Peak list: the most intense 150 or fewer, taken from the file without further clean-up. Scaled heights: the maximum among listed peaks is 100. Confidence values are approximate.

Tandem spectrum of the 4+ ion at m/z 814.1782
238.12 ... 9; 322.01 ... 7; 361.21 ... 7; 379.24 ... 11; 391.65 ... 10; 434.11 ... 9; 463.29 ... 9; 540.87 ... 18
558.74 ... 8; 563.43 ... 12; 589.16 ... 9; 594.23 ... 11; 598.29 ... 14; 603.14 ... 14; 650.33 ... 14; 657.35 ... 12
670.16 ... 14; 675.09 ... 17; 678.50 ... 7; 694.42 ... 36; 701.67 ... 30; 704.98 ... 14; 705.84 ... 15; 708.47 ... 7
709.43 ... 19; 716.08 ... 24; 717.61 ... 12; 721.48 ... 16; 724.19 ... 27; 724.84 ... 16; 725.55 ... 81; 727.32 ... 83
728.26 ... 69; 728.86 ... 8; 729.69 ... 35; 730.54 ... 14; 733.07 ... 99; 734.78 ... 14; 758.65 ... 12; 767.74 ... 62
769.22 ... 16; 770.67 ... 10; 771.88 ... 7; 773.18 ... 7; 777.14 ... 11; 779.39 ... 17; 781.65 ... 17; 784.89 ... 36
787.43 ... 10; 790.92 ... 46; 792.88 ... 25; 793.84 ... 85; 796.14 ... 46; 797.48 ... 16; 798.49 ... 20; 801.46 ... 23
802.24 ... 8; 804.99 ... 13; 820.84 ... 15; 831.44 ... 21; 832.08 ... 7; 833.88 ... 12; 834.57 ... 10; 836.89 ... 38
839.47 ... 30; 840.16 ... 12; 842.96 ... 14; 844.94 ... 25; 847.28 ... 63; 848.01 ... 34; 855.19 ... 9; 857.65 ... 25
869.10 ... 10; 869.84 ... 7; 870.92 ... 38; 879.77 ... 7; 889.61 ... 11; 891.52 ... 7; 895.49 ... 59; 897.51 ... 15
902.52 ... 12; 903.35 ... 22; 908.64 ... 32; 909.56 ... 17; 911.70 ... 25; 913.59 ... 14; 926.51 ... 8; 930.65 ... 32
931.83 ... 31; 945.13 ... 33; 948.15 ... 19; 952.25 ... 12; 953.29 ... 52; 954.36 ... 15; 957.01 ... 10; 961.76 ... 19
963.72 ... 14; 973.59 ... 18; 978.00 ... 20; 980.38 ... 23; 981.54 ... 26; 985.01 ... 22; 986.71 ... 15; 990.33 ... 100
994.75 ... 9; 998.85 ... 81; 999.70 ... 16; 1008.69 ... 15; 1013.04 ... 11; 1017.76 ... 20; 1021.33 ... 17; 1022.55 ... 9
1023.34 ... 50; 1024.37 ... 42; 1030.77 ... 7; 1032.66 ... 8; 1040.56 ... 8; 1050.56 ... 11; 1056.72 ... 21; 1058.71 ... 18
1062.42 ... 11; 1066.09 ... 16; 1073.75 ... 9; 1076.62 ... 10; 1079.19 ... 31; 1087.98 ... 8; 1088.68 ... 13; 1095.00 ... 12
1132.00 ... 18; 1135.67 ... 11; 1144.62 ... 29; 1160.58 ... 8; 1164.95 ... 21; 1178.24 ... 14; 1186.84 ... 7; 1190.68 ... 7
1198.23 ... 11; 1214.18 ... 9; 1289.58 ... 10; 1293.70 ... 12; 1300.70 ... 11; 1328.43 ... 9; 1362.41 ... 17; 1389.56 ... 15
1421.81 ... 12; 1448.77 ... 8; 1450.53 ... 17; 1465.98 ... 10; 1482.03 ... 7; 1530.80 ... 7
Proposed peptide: TLLETLLVHSLDTPLDIDIAGDPEYERSK
Chance of being right: 55%
Could also be: none
Observed mass: 3252.684 Da
Peak labels: 767.74 b14++, 891.52 y7-NH3, 908.64 y7, 1017.76 y18++, 1023.34 y8, 1024.37 y8 iso1, 1087.98 b20++

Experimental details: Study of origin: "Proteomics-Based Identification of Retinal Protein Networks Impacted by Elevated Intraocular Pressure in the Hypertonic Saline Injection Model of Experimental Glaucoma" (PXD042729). The sample was prepared from Rattus norvegicus. Experimental condition: strain: Brown Norway; material: retina. Proteins were cut into peptides with trypsin. Measured on LTQ Orbitrap Velos. Fragments were measured at unit resolution, so match them within 0.5 m/z.